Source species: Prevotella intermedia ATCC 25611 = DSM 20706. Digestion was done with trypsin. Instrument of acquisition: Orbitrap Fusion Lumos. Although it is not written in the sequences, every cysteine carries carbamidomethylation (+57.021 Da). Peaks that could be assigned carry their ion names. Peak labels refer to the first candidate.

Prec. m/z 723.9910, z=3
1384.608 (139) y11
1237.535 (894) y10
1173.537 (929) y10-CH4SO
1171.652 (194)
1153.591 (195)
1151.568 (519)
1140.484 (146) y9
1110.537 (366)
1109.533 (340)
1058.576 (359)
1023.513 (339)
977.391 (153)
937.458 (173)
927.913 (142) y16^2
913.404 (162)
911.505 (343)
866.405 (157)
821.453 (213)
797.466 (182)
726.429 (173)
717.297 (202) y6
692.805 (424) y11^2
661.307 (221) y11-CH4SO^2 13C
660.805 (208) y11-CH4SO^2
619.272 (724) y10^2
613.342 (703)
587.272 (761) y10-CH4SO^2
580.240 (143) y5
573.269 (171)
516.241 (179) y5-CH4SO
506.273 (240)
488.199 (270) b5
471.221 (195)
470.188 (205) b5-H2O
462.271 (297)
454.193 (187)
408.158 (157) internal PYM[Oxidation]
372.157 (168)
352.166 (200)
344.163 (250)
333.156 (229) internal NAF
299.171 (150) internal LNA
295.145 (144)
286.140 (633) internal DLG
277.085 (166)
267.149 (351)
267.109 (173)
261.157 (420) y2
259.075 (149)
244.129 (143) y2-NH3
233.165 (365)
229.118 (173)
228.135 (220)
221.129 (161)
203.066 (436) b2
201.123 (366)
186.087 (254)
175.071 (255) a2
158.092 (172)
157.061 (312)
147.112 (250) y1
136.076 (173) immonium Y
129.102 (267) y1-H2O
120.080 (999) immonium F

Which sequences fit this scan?
SDLGDLNAFPYM[Oxidation]LHM[Oxidation]GDNK
Reliability: almost certain
Likely also present: EM[Oxidation]IFNAIPNNLR (2+), giving b2 277.09, y5 613.34, y6 726.43, y7 797.47, y8 911.51, y9 1058.58, y10 1171.65